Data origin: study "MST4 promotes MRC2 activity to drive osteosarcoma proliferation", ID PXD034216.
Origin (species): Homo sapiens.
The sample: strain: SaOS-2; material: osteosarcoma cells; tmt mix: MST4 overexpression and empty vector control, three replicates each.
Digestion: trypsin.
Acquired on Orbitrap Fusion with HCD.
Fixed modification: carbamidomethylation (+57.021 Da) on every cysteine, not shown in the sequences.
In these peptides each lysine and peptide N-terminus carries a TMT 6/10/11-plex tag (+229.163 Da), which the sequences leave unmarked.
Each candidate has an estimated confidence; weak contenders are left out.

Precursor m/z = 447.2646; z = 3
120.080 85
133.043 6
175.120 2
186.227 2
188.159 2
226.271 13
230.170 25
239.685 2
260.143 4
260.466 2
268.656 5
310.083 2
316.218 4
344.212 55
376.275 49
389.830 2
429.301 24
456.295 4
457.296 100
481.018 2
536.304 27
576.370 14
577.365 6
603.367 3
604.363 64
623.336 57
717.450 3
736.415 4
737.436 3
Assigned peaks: 457.296 b2, 120.080 imm. F, 604.363 b3, 623.336 y3, 344.212 b1, 376.275 y1, 536.304 y2, 230.170 intact tag, 429.301 a2, 576.370 a3, 133.043 imm. C(cam), 268.656 y2^2, 736.415 y4, 316.218 a1, 260.143 y2-17^2, 717.450 b4
Ranking:
  NLFISCK	99%
PTMs: only the fixed ones; Molecular formula: C55[13C]8H104N12[15N]2O15S; Calculated mass: 1338.7735 Da; Error: -1.2 ppm; Intensity explained: 92%; Bonds covered: 6 of 6; Protein: Lamina-associated polypeptide 2, isoform alpha (TMPO, P42166); Organism: Homo sapiens; Stretches of unproven order: none